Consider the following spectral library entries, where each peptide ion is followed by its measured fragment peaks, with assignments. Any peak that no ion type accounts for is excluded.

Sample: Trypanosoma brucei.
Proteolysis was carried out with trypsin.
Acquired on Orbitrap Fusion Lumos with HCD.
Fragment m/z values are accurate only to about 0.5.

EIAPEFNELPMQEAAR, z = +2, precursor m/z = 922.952
175.16;123 y1
215.19;216 a2
243.18;124 b2
246.19;59 y2
296.17;65 b3-H2O
317.19;62 y3
446.28;74 y4
557.27;63 y5-NH3
688.43;61 y6-NH3
766.60;87 y13 2+
785.44;74 y7-NH3
802.45;999 y7
803.48;432 y7 13C
915.58;289 y8
916.55;142 y8 13C
1044.58;138 y9
1045.57;101 y9 13C
1158.68;278 y10
1159.66;162 y10 13C
1305.70;245 y11
1306.72;195 y11 13C
1434.74;76 y12
1435.78;73 y12 13C
1531.81;227 y13
1532.79;206 y13 13C
Estimated probability: 99%

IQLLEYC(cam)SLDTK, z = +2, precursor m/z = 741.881
129.10;89 y1-H2O
130.12;113 y1-NH3
136.09;394 immonium Y
147.11;115 y1
214.18;96 a2
225.09;235 b2-NH3
230.16;61 y2-H2O
242.16;999 b2
248.18;204 y2
338.16;73 b3-NH3
355.24;390 b3
363.17;138 y3
476.25;175 y4
563.31;158 y5
676.59;101 y11-H2O 2+
706.23;70 y6-NH3
723.38;177 y6
886.47;283 y7
887.49;146 y7 13C
997.51;68 y8-H2O
1015.52;353 y8
1016.53;232 y8 13C
1128.58;284 y9
1223.65;61 y10-H2O
1241.68;414 y10
1242.69;305 y10 13C
Estimated probability: 99%